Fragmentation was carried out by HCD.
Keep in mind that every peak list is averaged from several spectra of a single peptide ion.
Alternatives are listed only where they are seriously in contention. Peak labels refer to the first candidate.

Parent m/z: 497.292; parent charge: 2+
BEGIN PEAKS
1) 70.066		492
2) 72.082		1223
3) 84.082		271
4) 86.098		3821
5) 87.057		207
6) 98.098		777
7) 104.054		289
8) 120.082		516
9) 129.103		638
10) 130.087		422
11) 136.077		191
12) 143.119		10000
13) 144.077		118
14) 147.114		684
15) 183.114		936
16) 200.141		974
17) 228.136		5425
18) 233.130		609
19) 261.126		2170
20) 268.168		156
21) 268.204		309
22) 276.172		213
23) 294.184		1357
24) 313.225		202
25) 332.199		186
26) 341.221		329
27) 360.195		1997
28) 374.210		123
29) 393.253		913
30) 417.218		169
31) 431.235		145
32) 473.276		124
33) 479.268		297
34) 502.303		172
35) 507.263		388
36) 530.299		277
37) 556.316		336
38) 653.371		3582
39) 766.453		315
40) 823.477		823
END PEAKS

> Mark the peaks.
- 70.07: Imm-P
- 72.08: Imm-V
- 84.08: Imm-K-NH3
- 86.10: Imm-L/I
- 120.08: Imm-F
- 129.10: y_1-H2O
- 130.09: y_1-NH3
- 136.08: Imm-Y
- 143.12: a_1
- 147.11: y_1
- 200.14: a_2
- 228.14: b_2
- 233.13: PY-CO internal
- 261.13: PY internal
- 268.17: GIP internal
- 276.17: y_2-H2O
- 294.18: y_2
- 313.23: a_3
- 341.22: b_3
- 360.20: PYV internal
- 374.21: IPY internal
- 393.25: y_3
- 431.24: GIPY internal
- 473.28: IPYV internal
- 507.26: PYVF internal
- 556.32: y_4
- 653.37: y_5
- 766.45: y_6
- 823.48: y_7

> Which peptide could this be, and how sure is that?
(+57.02)-LGIPYVFK [99%]